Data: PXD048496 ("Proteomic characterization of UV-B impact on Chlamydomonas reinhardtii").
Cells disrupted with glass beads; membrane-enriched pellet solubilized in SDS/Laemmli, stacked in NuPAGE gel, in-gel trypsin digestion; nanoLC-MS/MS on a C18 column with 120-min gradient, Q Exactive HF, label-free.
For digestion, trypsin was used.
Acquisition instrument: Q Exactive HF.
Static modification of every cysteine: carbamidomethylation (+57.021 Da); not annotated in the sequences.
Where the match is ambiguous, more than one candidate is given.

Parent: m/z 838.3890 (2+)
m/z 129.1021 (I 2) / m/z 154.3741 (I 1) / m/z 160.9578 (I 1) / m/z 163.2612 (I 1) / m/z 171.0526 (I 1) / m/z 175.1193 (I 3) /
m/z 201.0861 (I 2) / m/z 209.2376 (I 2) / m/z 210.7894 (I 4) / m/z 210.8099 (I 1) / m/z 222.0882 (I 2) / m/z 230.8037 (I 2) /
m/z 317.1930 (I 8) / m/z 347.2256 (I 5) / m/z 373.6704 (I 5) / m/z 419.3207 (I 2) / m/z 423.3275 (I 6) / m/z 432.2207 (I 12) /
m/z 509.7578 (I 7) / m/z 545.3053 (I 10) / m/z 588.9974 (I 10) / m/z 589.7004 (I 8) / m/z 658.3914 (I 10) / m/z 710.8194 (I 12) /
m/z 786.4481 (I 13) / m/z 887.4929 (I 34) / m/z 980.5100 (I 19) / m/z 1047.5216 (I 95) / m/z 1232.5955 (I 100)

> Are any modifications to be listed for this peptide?
None to report.

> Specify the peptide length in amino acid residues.
It contains 16 residues.

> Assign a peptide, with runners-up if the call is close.
AEDGAGQCTQLLDAAR
Confidence: 99%

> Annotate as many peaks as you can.
175.1193 y1, 201.0861 b2, 317.1930 y3, 432.2207 y4, 545.3053 y5, 658.3914 y6, 786.4481 y7, 887.4929 y8, 1047.5216 y9, 1232.5955 y11

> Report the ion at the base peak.
At m/z 1232.5955 the ion is y11, which denotes the last 11 residues (GQCTQLLDAAR), charge 1+.

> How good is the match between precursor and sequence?
The error is +0.2 ppm, given a calculated m/z of 838.3889.

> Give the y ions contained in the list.
y1, y3, y4, y5, y6, y7, y8, y9 and y11.

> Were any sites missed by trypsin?
Missed cleavages: none.